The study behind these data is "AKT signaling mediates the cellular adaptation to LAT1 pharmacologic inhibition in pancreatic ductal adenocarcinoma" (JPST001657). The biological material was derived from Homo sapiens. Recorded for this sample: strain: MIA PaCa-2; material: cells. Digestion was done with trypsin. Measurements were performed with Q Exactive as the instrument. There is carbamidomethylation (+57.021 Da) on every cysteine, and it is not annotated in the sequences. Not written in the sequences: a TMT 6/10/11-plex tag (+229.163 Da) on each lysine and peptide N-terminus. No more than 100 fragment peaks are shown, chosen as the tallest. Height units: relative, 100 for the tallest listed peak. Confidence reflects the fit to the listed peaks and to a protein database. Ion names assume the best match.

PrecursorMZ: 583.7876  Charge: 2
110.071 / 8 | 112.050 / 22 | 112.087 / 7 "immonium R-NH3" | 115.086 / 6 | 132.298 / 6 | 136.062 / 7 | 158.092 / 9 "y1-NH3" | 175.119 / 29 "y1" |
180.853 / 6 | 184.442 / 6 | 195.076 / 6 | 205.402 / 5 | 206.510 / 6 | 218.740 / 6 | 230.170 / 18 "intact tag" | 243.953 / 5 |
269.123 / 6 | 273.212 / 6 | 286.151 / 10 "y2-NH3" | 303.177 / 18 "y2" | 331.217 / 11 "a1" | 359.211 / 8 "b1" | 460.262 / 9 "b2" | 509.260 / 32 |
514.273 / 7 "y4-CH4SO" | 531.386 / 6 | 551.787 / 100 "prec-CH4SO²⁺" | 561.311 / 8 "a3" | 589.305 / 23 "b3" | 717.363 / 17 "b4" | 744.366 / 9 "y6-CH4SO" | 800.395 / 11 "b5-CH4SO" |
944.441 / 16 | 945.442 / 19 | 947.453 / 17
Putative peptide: ETEQM(ox)QR
Probability correct: 99%
Formula: C43[13C]4H80N13[15N]O18S; Error: +0.5 ppm; Intensity explained: 61%; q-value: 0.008; Source protein: STE20-like serine/threonine-protein kinase (SLK, Q9H2G2); Organism: Homo sapiens; Precursor neutral mass: 1165.561 Da